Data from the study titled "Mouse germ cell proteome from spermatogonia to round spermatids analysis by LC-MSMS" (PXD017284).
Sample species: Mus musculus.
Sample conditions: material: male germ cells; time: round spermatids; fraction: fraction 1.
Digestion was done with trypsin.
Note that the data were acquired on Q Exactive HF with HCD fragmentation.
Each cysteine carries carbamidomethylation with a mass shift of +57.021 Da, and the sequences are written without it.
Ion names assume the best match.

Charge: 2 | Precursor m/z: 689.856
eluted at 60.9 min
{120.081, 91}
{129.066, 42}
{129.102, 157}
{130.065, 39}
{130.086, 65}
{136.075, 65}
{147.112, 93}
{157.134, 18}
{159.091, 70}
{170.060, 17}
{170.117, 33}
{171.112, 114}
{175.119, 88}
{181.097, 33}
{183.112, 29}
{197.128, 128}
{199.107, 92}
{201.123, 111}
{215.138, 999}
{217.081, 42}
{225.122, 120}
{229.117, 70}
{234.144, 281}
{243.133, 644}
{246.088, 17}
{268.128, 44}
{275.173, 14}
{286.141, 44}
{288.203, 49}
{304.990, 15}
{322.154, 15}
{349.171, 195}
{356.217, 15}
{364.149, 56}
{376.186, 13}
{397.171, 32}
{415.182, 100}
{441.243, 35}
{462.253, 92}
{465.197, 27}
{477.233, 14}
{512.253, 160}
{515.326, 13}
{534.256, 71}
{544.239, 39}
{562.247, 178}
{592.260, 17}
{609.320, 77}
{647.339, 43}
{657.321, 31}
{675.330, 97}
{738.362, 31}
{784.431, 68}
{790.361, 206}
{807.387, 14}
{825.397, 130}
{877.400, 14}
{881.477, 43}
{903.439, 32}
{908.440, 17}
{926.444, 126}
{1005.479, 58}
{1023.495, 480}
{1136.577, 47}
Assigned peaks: 147.112 (y1+ +K), 234.144 (y2+ +S), 349.171 (y3+ +N(deam)), 462.253 (y4+ +I), 609.320 (y5+ +F), 738.362 (y6+ +E), 825.397 (y7+ +S), 926.444 (y8+ +T), 1023.495 (y9+ +P), 512.253 (y9++), 1136.577 (y10+ +I), 243.133 (b2+ +EI), 356.217 (b3+ +I), 129.102 (y1-H2O+), 130.086 (y1-NH3+), 807.387 (y7-H2O+), 908.440 (y8-H2O+), 1005.479 (y9-H2O+), 225.122 (b2-H2O+), 215.138 (a2+), 171.112 (internal PT-CO), 181.097 (internal PT-H2O), 199.107 (internal PT), 201.123 (internal IN(deam)-CO), 217.081 (internal SE), 229.117 (internal IN(deam)), 268.128 (internal PTS-H2O), 286.141 (internal PTS), 364.149 (internal SEF), 376.186 (internal FIN(deam)), 415.182 (internal PTSE), 465.197 (internal TSEF), 477.233 (internal SEFI), 562.247 (internal PTSEF), 675.330 (internal PTSEFI), 120.081 (Imm-F)
Potential peptides: {"EIIPTSEFIN(deam)SK": 0.99}
Modifications: deamidation on N10
Elemental formula: C62H99N13O22
Theoretical neutral mass: 1377.7028 Da
Explained intensity: 79%
Bond coverage: 10 of 11
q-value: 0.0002